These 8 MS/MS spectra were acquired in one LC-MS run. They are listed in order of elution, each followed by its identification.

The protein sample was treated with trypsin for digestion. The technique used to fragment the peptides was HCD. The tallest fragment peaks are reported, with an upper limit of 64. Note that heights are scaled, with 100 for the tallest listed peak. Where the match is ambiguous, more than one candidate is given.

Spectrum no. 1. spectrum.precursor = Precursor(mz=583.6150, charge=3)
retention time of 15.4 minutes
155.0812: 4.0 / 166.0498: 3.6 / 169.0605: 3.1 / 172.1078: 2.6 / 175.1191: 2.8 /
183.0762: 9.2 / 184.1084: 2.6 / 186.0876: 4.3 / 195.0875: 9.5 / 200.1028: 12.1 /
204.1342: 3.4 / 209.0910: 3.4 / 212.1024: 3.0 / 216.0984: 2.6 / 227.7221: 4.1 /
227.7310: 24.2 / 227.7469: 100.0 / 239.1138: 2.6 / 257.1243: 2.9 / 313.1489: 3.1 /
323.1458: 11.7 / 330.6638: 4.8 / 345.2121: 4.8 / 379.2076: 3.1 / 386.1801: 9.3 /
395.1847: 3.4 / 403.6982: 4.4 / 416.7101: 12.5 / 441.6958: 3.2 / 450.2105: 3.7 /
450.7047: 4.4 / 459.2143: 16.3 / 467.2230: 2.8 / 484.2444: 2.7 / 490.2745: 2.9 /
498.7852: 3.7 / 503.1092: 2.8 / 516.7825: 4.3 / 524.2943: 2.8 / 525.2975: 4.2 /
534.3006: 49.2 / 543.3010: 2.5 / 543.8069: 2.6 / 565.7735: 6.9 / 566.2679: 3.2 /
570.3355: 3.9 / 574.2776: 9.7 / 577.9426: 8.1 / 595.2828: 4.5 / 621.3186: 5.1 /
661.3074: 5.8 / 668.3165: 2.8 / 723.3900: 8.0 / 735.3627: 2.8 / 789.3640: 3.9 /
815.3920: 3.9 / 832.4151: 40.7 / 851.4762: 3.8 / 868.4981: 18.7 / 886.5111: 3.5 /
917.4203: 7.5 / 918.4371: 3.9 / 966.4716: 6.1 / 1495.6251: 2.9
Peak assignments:
mz,ion
204.1342,y2 +GK
621.3186,y6
735.3627,y7 +N
832.4151,y8 +P
416.7101,y8²⁺
195.0875,b2 +GH
323.1458,b3 +Q
574.2776,b6 +PPG
661.3074,b7 +S
789.3640,b8 +Q
395.1847,b8²⁺
917.4203,b9 +Q
459.2143,b9²⁺
815.3920,y8-NH3
386.1801,b8-H2O²⁺
450.2105,b9-H2O²⁺
450.7047,b9-NH3²⁺
577.9426,precursor-NH3³⁺
313.1489,int PNT
467.2230,int PPGSQ
595.2828,int PPGSQQ
Best hit: GHQPPGSQQPNTNTTGK
Confidence: 99%
Next best: none in contention
Calculated monoisotopic mass: 1747.8238 Da | Bond coverage: 9 of 16 | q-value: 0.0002 | Order not fixed by the main ion series: G1-H2, P4-G6, T12-T15, G16-K17

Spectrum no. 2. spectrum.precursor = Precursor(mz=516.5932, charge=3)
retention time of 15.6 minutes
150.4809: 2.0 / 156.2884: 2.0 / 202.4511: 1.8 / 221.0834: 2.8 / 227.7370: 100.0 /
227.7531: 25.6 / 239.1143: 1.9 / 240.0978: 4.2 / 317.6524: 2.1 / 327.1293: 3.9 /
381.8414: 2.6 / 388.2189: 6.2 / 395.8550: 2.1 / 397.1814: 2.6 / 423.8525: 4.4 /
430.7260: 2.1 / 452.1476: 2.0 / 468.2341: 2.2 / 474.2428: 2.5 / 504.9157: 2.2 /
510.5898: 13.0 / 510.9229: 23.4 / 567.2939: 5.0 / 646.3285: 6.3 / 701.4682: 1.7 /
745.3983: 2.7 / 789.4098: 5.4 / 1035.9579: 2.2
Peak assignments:
mz,ion
388.2189,y4
789.4098,y8
430.7260,y9²⁺ +A
474.2428,y10²⁺ +S
567.2939,y12²⁺ +VS
646.3285,y14²⁺ +SA
239.1143,b2-H2O
240.0978,b2-NH3
327.1293,b3-NH3
397.1814,b4-H2O
510.5898,precursor-H2O³⁺
510.9229,precursor-NH3³⁺
Best hit: QQSAVSSAGSEKPSGK
Confidence: 90%
Next best: none in contention
Calculated monoisotopic mass: 1546.7587 Da | Bond coverage: 6 of 15 | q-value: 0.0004 | Order not fixed by the main ion series: S3-A4, V5-S6, G9-K12, P13-K16

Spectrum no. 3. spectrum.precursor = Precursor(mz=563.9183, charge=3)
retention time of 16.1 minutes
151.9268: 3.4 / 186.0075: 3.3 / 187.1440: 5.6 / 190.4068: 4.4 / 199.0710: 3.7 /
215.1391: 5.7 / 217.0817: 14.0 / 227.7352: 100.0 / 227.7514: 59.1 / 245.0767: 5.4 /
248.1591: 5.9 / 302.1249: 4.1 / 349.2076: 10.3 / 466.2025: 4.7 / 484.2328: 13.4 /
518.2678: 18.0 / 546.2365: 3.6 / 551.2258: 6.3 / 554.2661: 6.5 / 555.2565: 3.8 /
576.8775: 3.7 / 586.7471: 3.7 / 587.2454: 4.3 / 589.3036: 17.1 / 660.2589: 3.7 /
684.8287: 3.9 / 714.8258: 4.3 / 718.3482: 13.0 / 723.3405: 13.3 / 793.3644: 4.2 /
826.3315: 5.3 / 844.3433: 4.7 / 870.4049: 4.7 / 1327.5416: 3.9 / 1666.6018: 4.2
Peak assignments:
mz,ion
518.2678,y5
589.3036,y6 +A
718.3482,y7 +E
723.3405,y14²⁺
245.0767,b2 +DE
660.2589,b6
844.3433,b8 +PS
551.2258,b10²⁺ +QE
586.7471,b11²⁺ +A
714.8258,y14-NH3²⁺
826.3315,b8-H2O
217.0817,a2
587.2454,b11²⁺+i
Best hit: DEGSRDPSQEAGTQGR
Confidence: 90%
Next best: none in contention
Calculated monoisotopic mass: 1688.7350 Da | Bond coverage: 6 of 15 | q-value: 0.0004 | Order not fixed by the main ion series: D1-E2, G3-D6, P7-S8, G12-R16

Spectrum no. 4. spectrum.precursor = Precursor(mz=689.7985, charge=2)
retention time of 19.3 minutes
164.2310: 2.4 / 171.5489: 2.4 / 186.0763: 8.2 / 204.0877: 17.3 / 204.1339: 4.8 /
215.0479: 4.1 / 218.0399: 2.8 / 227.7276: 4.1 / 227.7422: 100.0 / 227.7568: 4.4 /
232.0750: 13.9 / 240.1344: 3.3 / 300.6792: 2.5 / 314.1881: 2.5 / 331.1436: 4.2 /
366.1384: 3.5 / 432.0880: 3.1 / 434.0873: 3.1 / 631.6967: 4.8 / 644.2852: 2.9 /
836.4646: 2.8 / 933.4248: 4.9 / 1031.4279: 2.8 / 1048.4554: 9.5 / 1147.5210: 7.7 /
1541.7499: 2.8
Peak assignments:
mz,ion
204.1339,y2 +GK
933.4248,y9
1048.4554,y10 +D
1147.5210,y11 +V
232.0750,b2 +AC(cam)
331.1436,b3 +V
1031.4279,y10-NH3
Best hit: AC(cam)VDSNENGDLGK
Confidence: 90%
Next best: none in contention
Calculated monoisotopic mass: 1377.5831 Da | Bond coverage: 4 of 12 | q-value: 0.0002 | Order not fixed by the main ion series: A1-C2, S5-L11, G12-K13

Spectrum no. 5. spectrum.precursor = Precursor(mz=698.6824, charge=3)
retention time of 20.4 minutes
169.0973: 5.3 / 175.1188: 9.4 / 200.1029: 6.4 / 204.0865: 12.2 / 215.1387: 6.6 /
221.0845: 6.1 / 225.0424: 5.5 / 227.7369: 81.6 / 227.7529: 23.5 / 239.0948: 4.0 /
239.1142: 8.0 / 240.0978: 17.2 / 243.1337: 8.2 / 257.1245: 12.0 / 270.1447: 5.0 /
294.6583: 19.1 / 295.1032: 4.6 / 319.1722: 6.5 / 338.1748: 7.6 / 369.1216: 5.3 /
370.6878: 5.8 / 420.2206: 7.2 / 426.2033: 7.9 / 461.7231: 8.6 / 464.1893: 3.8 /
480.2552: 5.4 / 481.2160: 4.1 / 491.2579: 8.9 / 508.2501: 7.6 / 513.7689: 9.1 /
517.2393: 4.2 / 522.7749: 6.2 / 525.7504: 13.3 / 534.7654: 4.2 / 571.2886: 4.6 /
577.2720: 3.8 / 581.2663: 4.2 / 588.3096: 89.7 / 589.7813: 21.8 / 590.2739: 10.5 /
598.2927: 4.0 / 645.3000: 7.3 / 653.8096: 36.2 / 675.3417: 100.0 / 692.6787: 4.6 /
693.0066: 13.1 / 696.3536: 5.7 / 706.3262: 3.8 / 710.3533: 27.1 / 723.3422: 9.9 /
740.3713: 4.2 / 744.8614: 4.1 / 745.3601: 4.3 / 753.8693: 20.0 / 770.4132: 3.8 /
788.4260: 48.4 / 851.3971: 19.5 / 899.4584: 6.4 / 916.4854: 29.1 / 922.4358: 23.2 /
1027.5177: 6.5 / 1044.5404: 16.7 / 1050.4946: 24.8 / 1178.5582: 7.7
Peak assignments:
mz,ion
175.1188,y1 +R
319.1722,y3 +SG
420.2206,y4 +T
491.2579,y5 +A
588.3096,y6 +P
294.6583,y6²⁺
675.3417,y7 +S
338.1748,y7²⁺
788.4260,y8 +L
916.4854,y9 +Q
1044.5404,y10 +Q
522.7749,y10²⁺
243.1337,b2 +LE
508.2501,b4 +QH
723.3422,b6 +SQ
851.3971,b7 +Q
426.2033,b7²⁺
922.4358,b8 +A
461.7231,b8²⁺
1050.4946,b9 +Q
525.7504,b9²⁺
1178.5582,b10 +Q
589.7813,b10²⁺
653.8096,b11²⁺ +Q
710.3533,b12²⁺ +L
753.8693,b13²⁺ +S
571.2886,y6-NH3
770.4132,y8-H2O
899.4584,y9-NH3
1027.5177,y10-NH3
513.7689,y10-H2O²⁺
577.2720,b5-H2O
517.2393,b9-NH3²⁺
581.2663,b10-NH3²⁺
645.3000,b11-NH3²⁺
744.8614,b13-H2O²⁺
745.3601,b13-NH3²⁺
215.1387,a2
480.2552,a4
692.6787,precursor-H2O³⁺
693.0066,precursor-NH3³⁺
169.0973,int PA
200.1029,int QA
257.1245,int QQ
270.1447,int PAT
481.2160,int QHSQ
Best hit: LEQHSQQAQQQLSPATSGR
Confidence: 99%
Next best: none in contention
Calculated monoisotopic mass: 2093.0250 Da | Bond coverage: 14 of 18 | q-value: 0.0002 | Order not fixed by the main ion series: L1-E2, Q3-H4, S5-Q6, S17-G18

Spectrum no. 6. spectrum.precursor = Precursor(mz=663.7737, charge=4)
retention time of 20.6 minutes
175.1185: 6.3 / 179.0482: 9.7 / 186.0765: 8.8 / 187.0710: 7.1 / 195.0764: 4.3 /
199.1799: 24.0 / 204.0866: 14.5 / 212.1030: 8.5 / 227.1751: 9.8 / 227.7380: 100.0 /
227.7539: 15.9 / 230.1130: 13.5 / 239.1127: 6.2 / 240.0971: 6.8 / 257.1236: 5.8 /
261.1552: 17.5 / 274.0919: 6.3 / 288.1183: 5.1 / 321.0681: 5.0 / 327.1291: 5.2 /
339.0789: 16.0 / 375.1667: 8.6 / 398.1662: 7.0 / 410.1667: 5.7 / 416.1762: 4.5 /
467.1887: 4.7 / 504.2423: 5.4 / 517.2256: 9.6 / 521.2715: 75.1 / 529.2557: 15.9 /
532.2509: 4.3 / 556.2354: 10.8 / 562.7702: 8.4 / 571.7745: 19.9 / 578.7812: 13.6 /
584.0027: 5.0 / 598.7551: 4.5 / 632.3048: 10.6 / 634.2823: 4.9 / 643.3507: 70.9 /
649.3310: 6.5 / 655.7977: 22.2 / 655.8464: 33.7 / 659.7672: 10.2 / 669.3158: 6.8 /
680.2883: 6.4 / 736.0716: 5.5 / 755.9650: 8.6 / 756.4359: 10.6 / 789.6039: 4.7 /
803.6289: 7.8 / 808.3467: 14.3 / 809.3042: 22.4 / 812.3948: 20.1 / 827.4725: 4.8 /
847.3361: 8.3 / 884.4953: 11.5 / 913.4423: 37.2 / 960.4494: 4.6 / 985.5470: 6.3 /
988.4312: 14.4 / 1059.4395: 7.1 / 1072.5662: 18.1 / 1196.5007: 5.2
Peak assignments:
mz,ion
175.1185,y1 +R
529.2557,y4 +PC(cam)P
1059.4395,y9
1196.5007,y10 +H
598.7551,y10²⁺
755.9650,y19³⁺
809.3042,y20³⁺ +C(cam)
227.1751,b2 +LL
199.1799,a2
Best hit: LLC(cam)GQHSC(cam)ENPC(cam)HAGNC(cam)QPC(cam)PR
Confidence: 90%
Next best: none in contention
Calculated monoisotopic mass: 2651.0668 Da | Bond coverage: 6 of 21 | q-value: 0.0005 | Order not fixed by the main ion series: G4-C12, A14-Q18, P19-P21

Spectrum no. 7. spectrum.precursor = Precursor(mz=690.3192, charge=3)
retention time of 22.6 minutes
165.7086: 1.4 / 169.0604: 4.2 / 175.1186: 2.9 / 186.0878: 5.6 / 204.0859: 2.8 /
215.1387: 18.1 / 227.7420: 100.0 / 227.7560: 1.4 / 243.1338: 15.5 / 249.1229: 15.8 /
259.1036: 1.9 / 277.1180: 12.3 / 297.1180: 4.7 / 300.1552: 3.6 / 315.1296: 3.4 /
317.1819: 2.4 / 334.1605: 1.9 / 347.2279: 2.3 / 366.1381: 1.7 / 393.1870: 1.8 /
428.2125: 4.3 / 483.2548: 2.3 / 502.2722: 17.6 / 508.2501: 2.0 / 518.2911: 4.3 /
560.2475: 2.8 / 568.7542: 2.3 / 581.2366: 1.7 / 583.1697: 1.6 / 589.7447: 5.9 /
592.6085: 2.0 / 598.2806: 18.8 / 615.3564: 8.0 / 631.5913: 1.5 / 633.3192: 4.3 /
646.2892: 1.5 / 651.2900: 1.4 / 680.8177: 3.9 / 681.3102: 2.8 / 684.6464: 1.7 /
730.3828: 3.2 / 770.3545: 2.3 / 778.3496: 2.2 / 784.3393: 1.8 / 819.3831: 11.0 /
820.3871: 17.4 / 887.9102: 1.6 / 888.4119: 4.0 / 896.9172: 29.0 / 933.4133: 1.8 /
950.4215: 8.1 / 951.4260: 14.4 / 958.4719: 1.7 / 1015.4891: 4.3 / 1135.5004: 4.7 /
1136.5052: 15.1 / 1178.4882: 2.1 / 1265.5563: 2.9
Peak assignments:
mz,ion
175.1186,y1 +R
502.2722,y5
615.3564,y6 +I
730.3828,y7 +D
958.4719,y10 +GGN
1015.4891,y11 +G
508.2501,y11²⁺
896.9172,y18²⁺
598.2806,y18³⁺
277.1180,b2 +FE
784.3393,b15²⁺
887.9102,y18-H2O²⁺
888.4119,y18-NH3²⁺
651.2900,b6-H2O
249.1229,a2
684.6464,precursor-NH3³⁺
393.1870,int PGTH
Best hit: FEPGTHEQQGGGNDIGGVNR
Confidence: 90%
Next best: none in contention
Calculated monoisotopic mass: 2067.9358 Da | Bond coverage: 7 of 19 | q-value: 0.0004 | Order not fixed by the main ion series: F1-E2, P3-Q9, G11-N13, G16-N19
Looks chimeric with: LEGQMGEDGNSIK [z=2] - b2 243.1338, b3 300.1552, y3 347.2279, b4 428.2125, y5 518.2911, y6 633.3192, y8 819.3831, y9 950.4215, y11 1135.5004

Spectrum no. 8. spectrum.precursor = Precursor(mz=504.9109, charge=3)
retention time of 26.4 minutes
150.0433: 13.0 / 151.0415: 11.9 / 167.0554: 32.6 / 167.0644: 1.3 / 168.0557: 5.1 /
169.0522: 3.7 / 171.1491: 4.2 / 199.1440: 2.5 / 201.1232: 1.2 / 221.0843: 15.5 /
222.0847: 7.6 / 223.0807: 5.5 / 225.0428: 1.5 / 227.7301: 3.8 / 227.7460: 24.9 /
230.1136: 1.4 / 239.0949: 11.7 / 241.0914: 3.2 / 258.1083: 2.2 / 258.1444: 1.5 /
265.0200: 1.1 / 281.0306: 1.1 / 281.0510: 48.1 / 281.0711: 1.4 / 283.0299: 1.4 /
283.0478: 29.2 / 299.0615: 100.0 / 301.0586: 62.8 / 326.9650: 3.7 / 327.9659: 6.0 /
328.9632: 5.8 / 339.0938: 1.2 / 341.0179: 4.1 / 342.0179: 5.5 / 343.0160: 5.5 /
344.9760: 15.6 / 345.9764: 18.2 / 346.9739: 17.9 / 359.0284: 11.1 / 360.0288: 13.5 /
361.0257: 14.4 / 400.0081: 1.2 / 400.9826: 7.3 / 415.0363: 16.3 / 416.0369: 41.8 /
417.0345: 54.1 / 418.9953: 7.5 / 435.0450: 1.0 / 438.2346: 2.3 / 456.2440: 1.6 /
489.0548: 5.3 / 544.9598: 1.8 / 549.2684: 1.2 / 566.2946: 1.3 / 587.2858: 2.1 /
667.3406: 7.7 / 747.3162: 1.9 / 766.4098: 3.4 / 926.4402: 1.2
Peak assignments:
mz,ion
438.2346,y3 +YQK
566.2946,y4 +Q
667.3406,y5 +T
766.4098,y6 +V
926.4402,y7 +C(cam)
199.1440,b2 +VV
456.2440,b4 +EQ
587.2858,b5 +M
747.3162,b6 +C(cam)
258.1444,y2-NH3
549.2684,y4-NH3
171.1491,a2
Best hit: VVEQMC(cam)VTQYQK
Confidence: 90%
Next best: none in contention
Calculated monoisotopic mass: 1511.7112 Da | Bond coverage: 7 of 11 | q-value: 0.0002 | Order not fixed by the main ion series: E3-Q4, Y10-K12